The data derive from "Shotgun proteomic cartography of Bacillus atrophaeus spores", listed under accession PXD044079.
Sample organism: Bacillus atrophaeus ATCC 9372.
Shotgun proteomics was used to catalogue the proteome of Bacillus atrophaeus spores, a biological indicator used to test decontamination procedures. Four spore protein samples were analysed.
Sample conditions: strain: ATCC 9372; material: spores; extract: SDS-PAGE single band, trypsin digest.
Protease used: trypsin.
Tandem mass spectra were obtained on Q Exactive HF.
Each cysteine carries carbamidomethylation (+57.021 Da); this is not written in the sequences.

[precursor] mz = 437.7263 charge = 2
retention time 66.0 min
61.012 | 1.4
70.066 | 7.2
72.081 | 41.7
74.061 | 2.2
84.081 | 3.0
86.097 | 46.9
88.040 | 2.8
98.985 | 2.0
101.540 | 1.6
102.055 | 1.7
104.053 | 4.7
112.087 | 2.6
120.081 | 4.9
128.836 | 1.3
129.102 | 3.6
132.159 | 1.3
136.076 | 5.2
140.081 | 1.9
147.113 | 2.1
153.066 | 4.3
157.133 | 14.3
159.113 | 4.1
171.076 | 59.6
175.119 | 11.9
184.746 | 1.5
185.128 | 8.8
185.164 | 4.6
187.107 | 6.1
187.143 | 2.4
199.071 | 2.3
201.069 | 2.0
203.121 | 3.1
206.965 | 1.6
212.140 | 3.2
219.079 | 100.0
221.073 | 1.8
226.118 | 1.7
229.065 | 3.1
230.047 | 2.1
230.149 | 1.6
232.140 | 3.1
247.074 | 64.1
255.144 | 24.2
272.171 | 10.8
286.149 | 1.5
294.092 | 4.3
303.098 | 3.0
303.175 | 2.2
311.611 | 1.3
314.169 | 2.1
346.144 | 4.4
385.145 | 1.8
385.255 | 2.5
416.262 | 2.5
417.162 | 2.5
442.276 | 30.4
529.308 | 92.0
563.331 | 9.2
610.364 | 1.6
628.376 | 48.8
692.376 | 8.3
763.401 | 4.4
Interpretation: DMVSGLPR
Confidence: 0.99
Calculated monoisotopic mass: 873.4378 Da | Mass error: +0.2 ppm | Matched intensity: 72% | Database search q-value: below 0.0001 | Protein: Cell shape-determining protein MreB (mreB, A0ABN3ZDS0) | Position in protein: 228-235 | Protein's organism: Bacillus atrophaeus
Explained peaks:
y1 +R	175.119
y2 +P	272.171
y3 +L	385.255
y4 +G	442.276
y5 +S	529.308
y6 +V	628.376
b2 +DM	247.074
b3 +V	346.144
y2-NH3	255.144
y6-H2O	610.364
b2-H2O	229.065
a1	88.040
a2	219.079
int(VS-CO)	159.113
int(VS)	187.107
immonium P	70.066
immonium V	72.081
immonium L/I	86.097
immonium M	104.053
immonium R-NH3	112.087